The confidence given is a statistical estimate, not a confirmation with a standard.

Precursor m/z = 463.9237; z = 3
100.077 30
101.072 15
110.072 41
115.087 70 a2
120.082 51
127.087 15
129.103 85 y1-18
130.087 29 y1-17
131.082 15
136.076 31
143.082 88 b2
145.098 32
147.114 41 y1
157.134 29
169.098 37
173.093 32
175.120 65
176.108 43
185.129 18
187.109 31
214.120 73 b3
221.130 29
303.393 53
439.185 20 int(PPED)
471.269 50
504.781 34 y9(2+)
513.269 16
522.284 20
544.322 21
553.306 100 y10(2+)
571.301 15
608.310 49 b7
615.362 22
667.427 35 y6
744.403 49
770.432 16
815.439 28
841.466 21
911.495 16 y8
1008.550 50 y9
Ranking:
- AAAAPPEDGPRPLK, confident, 99%
Modified residues: none | Precursor error: +5.8 ppm | Matched intensity: 46% | Bonds covered: 8 of 13 | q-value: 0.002 | Measured neutral mass: 1388.749 Da | Specificity: one end was not made by the enzyme | Order taken from the database: G9-L13

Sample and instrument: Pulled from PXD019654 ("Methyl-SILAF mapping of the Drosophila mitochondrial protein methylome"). The sample analysed here came from Drosophila melanogaster. The digestion used trypsin. These are HCD spectra.